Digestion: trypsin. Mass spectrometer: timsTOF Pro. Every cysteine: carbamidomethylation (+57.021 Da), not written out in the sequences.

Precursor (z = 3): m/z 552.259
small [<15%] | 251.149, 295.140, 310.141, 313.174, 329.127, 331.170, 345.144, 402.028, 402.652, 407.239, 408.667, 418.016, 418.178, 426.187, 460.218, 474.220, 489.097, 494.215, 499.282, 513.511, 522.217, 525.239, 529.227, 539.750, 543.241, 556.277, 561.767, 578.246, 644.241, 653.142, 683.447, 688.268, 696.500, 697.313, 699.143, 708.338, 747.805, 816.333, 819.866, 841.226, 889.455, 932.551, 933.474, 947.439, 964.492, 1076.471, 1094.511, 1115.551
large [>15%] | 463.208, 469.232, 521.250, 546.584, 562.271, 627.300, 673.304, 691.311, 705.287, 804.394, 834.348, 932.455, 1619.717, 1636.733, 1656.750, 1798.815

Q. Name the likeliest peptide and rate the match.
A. QCIHPSQIEVCQR (confident, 99%)

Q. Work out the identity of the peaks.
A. y3 (463.208), y4 (562.271), y5 (691.311), y6 (804.394), y7 (932.455), y10(2+) (627.300), b7(2+) (426.187), y5-H2O (673.304), b7-NH3 (834.348), b8-NH3 (947.439), b8-NH3(2+) (474.220), b9-NH3 (1076.471), precursor-NH3(3+) (546.584)